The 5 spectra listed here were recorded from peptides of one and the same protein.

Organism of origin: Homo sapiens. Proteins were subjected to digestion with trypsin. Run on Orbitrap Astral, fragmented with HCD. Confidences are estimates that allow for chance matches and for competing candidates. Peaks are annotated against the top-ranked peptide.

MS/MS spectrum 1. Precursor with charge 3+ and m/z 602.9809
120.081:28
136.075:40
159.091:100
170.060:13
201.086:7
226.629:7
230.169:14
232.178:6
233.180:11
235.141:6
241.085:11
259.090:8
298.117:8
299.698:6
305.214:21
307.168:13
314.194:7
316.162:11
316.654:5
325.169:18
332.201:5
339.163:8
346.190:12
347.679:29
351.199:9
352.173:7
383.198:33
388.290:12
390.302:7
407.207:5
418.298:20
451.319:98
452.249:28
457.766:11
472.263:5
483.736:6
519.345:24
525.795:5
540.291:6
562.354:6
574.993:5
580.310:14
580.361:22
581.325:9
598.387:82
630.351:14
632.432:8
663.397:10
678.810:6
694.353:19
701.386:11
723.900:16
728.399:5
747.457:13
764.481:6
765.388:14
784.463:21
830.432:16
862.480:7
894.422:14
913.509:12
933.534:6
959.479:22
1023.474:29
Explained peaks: 451.319 y1 | 598.387 y2 | 299.698 y2 2+ | 784.463 y3 | 913.509 y4 | 452.249 b1 | 580.310 b2 | 694.353 b3 | 765.388 b4 | 894.422 b5 | 1023.474 b6 | 630.351 b3-CH4SO | 701.386 b4-CH4SO | 830.432 b5-CH4SO | 959.479 b6-CH4SO | 201.086 int(AE) | 259.090 int(EE) | 120.081 imm. F | 159.091 imm. W | 305.214 whole tag
Assignment: (+304.21)-M(+15.99)QNAEEWFK(+304.21)
Probability correct: 99%
Alternatives: -

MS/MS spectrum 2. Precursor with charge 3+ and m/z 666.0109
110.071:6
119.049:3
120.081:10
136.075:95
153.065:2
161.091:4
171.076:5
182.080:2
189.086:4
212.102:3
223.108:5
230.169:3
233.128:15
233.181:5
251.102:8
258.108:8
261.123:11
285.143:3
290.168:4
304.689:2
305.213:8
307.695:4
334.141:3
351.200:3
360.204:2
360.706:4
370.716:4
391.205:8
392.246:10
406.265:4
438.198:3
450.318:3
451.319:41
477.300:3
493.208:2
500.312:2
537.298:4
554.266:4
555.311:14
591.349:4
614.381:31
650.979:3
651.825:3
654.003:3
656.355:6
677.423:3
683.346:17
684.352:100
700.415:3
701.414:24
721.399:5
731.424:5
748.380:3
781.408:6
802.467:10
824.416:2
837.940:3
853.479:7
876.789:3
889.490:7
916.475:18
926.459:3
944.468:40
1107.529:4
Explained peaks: 451.319 y1 | 614.381 y2 | 307.695 y2 2+ | 701.414 y3 | 802.467 y4 | 889.490 y5 | 392.246 b1 | 555.311 b2 | 684.352 b3 | 781.408 b4 | 944.468 b5 | 1107.529 b6 | 537.298 b2-H2O | 926.459 b5-H2O | 656.355 a3 | 916.475 a5 | 161.091 int(ST-CO) | 171.076 int(ST-H2O) | 189.086 int(ST) | 223.108 int(YS-CO) | 233.128 int(PY-CO) | 251.102 int(YS) | 261.123 int(PY) | 136.075 imm. Y | 305.213 whole tag
Assignment: (+304.21)-SYEPYYSTSYK(+304.21)
Probability correct: 99%
Alternatives: -

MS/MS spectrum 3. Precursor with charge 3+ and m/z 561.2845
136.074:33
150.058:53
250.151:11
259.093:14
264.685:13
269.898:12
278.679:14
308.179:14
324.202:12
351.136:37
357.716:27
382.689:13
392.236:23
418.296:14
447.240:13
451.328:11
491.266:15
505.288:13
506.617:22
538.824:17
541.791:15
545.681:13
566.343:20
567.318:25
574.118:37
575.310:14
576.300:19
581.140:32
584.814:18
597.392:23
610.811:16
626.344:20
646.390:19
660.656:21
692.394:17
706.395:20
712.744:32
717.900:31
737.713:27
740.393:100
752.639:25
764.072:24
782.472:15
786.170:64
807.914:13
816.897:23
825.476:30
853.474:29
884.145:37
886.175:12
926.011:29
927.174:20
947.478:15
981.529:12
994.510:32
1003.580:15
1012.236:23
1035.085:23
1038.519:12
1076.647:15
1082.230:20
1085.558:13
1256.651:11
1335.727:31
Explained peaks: 150.058 y1 | 626.344 b3 | 740.393 b5 | 853.474 b6 | 981.529 b7 | 1256.651 b10 | 825.476 a6 | 136.074 imm. Y
Assignment: (+304.21)-SAYGGLQTSSYLM
Probability correct: 99%
Alternatives: -

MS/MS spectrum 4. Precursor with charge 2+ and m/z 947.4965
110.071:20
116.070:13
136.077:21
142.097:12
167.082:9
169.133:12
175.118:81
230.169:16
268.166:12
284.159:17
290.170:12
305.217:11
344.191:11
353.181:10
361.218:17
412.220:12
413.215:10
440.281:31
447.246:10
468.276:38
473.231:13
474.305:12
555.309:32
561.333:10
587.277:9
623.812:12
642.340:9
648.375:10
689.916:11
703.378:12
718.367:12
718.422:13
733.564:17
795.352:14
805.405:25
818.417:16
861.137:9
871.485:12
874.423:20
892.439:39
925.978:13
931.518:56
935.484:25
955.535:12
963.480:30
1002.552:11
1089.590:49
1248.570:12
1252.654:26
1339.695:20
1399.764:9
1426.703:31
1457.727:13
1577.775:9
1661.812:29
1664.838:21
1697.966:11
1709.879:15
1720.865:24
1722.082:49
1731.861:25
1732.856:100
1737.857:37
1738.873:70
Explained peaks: 175.118 y1 | 361.218 y3 | 474.305 y4 | 561.333 y5 | 648.375 y6 | 931.518 y9 | 1002.552 y10 | 1089.590 y11 | 1252.654 y12 | 1339.695 y13 | 1426.703 y14 | 468.276 b1 | 555.309 b2 | 642.340 b3 | 805.405 b4 | 892.439 b5 | 963.480 b6 | 344.191 y3-NH3 | 718.367 y7-NH3 | 874.423 b5-H2O | 440.281 a1 | 935.484 a6 | 268.166 int(APV) | 284.159 int(PVS) | 136.077 imm. Y | 305.217 whole tag
Assignment: (+304.21)-YSSYSAPVSSSLSVR
Probability correct: 99%
Alternatives: -

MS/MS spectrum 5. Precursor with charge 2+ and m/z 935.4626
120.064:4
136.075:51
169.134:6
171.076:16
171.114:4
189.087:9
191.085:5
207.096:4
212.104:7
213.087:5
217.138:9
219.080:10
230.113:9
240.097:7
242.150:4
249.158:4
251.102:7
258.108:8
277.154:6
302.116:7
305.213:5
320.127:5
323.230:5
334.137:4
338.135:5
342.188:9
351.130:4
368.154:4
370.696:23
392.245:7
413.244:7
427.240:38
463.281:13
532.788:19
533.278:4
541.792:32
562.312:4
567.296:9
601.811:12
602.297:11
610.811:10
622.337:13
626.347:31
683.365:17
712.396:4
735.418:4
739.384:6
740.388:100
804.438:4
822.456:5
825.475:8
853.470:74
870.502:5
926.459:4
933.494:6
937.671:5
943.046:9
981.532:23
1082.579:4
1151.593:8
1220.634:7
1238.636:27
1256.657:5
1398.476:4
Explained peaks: 120.064 y1 | 207.096 y2 | 338.135 y3 | 392.245 b1 | 463.281 b2 | 626.347 b3 | 683.365 b4 | 740.388 b5 | 853.470 b6 | 981.532 b7 | 1082.579 b8 | 1256.657 b10 | 189.087 y2-H2O | 320.127 y3-H2O | 1151.593 b9-H2O | 1238.636 b10-H2O | 712.396 a5 | 825.475 a6 | 926.459 prec-H2O 2+ | 171.114 int(GL) | 191.085 int(MS-CO) | 212.104 int(QT-H2O) | 219.080 int(MS) | 230.113 int(QT) | 242.150 int(LQ) | 249.158 int(YL-CO) | 251.102 int(SY) | 277.154 int(YL) | 136.075 imm. Y | 305.213 whole tag
Assignment: (+304.21)-SAYGGLQTSSYLMST
Probability correct: 99%
Alternatives: -

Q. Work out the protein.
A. Neurofilament light polypeptide (NEFL, P07196).

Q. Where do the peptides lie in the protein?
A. SYEPYYSTSYK (5-15), YSSYSAPVSSSLSVR (40-54), MQNAEEWFK (273-281), SAYGGLQTSSYLM (422-434), SAYGGLQTSSYLMST (422-436).

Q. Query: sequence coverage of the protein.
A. 50 of the 543 residues, or 9%.